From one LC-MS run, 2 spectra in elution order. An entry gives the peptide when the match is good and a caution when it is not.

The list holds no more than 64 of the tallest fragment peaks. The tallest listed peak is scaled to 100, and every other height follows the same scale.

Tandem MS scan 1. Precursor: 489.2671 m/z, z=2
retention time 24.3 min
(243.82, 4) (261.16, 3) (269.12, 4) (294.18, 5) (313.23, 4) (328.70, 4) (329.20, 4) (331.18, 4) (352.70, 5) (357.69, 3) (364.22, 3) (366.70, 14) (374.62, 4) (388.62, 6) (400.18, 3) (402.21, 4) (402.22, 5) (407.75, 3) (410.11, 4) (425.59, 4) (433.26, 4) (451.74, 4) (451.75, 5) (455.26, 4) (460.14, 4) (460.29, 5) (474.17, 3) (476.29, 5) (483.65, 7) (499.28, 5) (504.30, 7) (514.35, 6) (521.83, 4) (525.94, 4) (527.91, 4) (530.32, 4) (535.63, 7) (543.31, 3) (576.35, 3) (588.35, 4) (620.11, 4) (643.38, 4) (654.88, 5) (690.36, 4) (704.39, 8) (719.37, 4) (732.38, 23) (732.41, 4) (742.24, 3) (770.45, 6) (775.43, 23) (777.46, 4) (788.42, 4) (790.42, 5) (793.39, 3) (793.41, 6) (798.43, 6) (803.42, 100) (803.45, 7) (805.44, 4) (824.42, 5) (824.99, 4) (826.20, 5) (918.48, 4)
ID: ALRYPMAVG (confidence 85%); or none of these (confidence 15%)
Bonds covered: 5 of 8; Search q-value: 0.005; Measured neutral mass: 976.520 Da; Order not fixed by the main ion series: A1-L2, R3-Y4, P5-M6
Fragment matches: 793.41 [y7] | 504.30 [b4] | 732.38 [b6] | 366.70 [b6++] | 803.42 [b7] | 402.21 [b7++] | 451.75 [b8++] | 357.69 [b6-H2O++] | 313.23 [a3] | 704.39 [a6] | 775.43 [a7] | 433.26 [internal LRY]

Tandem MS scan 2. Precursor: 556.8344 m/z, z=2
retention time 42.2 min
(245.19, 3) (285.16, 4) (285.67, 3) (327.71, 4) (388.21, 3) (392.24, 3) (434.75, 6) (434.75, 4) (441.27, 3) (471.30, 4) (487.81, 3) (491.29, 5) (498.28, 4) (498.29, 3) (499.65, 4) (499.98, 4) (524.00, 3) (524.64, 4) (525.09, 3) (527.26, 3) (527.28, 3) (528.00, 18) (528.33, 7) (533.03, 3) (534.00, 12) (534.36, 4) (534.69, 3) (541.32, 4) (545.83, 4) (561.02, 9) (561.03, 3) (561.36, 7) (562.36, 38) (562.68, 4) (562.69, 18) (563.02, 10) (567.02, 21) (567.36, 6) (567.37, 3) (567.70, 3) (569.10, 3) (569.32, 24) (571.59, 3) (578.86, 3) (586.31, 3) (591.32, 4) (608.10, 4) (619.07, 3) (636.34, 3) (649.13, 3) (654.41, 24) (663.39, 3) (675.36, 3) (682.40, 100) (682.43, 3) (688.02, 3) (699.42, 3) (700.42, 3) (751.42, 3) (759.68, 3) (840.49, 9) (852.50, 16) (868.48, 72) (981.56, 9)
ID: RVNQAIWLL (confidence 80%); or none of these (confidence 20%)
Measured neutral mass: 1111.654 Da
Fragment matches: 245.19 [y2] | 498.28 [b4] | 569.32 [b5] | 285.16 [b5++] | 682.40 [b6] | 868.48 [b7] | 434.75 [b7++] | 981.56 [b8] | 491.29 [b8++] | 541.32 [a5] | 654.41 [a6] | 840.49 [a7]

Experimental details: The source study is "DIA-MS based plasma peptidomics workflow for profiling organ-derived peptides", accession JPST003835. The sample analysed here came from Mus musculus. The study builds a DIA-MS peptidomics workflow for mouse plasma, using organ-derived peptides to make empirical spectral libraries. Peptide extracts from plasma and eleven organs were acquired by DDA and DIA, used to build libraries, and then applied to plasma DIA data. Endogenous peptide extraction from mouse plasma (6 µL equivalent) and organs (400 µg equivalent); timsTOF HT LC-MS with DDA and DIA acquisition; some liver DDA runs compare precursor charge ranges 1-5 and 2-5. Sample preparation did not include digestion with a protease. These spectra were measured on timsTOF HT.